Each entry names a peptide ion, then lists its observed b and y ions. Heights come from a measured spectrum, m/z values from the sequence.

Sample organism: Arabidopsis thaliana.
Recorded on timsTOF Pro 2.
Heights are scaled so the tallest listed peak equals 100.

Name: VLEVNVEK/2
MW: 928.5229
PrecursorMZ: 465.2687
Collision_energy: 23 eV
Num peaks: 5
489.267 64 y4
555.314 51 b5
588.335 55 y5
717.378 46 y6
830.462 100 y7

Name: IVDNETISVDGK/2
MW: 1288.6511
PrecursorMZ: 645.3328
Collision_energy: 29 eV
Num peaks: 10
442.230 37 b4
505.262 100 y5
618.346 29 y6
672.320 47 b6
719.393 58 y7
785.404 42 b7
848.436 73 y8
962.479 30 y9
1077.506 22 y10
1176.574 27 y11

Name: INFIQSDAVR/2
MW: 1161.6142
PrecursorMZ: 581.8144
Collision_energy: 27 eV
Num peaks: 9
228.134 63 b2
375.203 46 b3
460.251 100 y4
488.287 60 b4
547.283 50 y5
675.342 89 y6
788.426 84 y7
935.495 90 y8
1049.537 50 y9

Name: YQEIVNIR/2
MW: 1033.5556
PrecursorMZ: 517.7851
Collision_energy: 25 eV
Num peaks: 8
292.129 55 b2
402.246 52 y3
421.172 33 b3
501.314 45 y4
534.256 55 b4
614.398 100 y5
743.441 71 y6
871.500 42 y7

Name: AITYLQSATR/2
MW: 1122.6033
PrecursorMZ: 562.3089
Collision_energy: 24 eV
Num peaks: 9
347.204 75 y3
434.236 59 y4
449.239 39 b4
562.294 65 y5
562.324 39 b5
675.378 59 y6
838.442 66 y7
848.451 32 b8
939.489 100 y8

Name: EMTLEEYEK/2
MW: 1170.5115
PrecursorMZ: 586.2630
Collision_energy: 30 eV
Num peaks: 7
276.155 92 y2
439.219 52 y3
568.261 100 y4
604.265 44 b5
697.304 80 y5
810.388 48 y6
911.436 91 y7

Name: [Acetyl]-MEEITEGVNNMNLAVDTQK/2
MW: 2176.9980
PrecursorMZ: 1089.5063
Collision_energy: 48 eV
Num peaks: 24
275.171 22 y2
303.101 27 b2
376.219 26 y3
432.144 38 b3
491.246 41 y4
545.228 35 b4
590.314 37 y5
646.275 37 b5
661.352 100 y6
774.436 22 y7
775.318 26 b6
832.339 39 b7
888.479 25 y8
931.408 30 b8
1019.519 12 y9
1045.451 19 b9
1133.562 35 y10
1247.605 32 y11
1290.534 25 b11
1346.673 21 y12
1403.695 38 y13
1517.661 27 b13
1532.737 23 y14
1633.785 28 y15

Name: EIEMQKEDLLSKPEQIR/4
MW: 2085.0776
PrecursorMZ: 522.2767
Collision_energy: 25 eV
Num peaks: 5
485.788 69 y8++
542.330 100 y9++
545.304 90 y4
642.357 46 y5
857.484 87 y7

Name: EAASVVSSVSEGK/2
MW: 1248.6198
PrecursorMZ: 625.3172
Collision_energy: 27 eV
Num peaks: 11
333.177 47 y3
420.209 58 y4
458.225 35 b5
519.277 71 y5
557.293 39 b6
606.309 85 y6
693.341 73 y7
792.410 100 y8
891.478 14 y9
978.510 85 y10
1049.547 60 y11

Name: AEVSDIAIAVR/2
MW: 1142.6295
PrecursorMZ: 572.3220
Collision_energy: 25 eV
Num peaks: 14
300.155 63 b3
345.224 62 y3
387.187 55 b4
458.309 90 y4
502.214 60 b5
529.346 49 y5
615.298 51 b6
642.430 50 y6
686.336 22 b7
757.457 84 y7
799.420 26 b8
844.489 57 y8
870.457 100 b9
943.557 52 y9

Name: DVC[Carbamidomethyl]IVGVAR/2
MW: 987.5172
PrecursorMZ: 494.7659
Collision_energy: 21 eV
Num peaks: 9
246.156 48 y2
375.133 53 b3
402.246 100 y4
488.217 77 b4
501.314 78 y5
587.286 45 b5
614.398 84 y6
743.376 98 b7
774.429 83 y7

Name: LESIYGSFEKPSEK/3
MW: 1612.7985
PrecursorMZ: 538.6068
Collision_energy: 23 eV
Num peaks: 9
586.285 89 y10++
588.335 76 y5
642.827 100 y11++
686.343 56 y12++
717.378 66 y6
750.864 78 y13++
864.446 67 y7
1008.500 67 y9
1171.563 68 y10

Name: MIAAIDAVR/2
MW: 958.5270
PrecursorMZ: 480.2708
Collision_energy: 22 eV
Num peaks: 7
245.132 72 b2
274.187 74 y2
460.251 26 y4
573.336 17 y5
644.373 45 y6
715.410 100 y7
828.494 69 y8